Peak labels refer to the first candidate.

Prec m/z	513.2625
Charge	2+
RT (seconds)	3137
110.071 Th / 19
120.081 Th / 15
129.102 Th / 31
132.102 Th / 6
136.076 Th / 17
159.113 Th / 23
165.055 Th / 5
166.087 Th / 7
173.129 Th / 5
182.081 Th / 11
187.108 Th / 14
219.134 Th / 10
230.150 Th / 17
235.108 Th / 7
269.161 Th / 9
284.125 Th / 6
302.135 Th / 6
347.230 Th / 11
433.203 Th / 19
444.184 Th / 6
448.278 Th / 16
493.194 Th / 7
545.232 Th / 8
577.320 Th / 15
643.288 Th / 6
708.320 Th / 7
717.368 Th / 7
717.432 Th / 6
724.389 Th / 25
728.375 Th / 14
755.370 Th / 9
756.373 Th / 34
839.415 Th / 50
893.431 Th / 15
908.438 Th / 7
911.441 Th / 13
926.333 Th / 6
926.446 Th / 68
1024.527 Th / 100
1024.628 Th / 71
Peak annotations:
132.102 → y1 +L
219.134 → y2 +S
347.230 → y3 +K
448.278 → y4 +T
577.320 → y5 +E
724.389 → y6 +F
839.415 → y7 +D
926.446 → y8 +S
187.108 → b2 +VS
302.135 → b3 +D
908.438 → y8-H2O
284.125 → b3-H2O
159.113 → a2
493.194 → int(DFET)
120.081 → imm. F
Best match: VSDFETKSL [99%]
Mods: none | Theoretical neutral mass: 1024.5077 Da | Precursor mass error: +2.7 ppm | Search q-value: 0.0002 | Source protein: Spermatogenesis-associated serine-rich protein 2 (SPATS2, Q86XZ4) | Taxon: Homo sapiens | Neutral mass: 1024.510 Da | Order taken from the database: none

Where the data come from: Species of origin: Homo sapiens. Conditions of this sample: material: primary tumor tissue (colon); clinical group: colorectal adenocarcinoma; extract: HLA class I peptides (W6/32 immunoprecipitation). The peptides were not produced by a protease digestion step. Analysis was carried out on Orbitrap Ascend.